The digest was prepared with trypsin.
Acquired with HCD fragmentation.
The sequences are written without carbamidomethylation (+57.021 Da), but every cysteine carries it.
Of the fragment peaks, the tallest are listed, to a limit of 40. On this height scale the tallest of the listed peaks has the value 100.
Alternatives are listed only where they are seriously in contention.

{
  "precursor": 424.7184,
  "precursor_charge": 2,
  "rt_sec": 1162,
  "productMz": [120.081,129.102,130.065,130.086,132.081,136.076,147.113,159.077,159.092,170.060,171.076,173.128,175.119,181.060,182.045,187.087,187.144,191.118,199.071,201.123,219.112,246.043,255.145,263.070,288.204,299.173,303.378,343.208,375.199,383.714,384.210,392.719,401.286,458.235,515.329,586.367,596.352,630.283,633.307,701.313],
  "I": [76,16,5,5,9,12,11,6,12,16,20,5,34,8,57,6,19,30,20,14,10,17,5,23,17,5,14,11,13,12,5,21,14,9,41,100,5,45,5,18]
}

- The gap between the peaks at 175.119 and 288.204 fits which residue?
  The gap equals 113.085 and corresponds to leucine or isoleucine (L/I), which has a residue mass of 113.084.

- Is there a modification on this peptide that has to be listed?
  Yes; oxidation on M2.

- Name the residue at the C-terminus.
  That is arginine (R).

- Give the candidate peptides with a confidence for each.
  DM(ox)ANLLR
Estimated confidence: 99%

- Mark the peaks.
  175.12 y1, 199.07 b2-CH4SO, 263.07 b2, 288.20 y2, 299.17 int ANL, 392.72 parent-CH4SO^2, 401.29 y3, 515.33 y4, 586.37 y5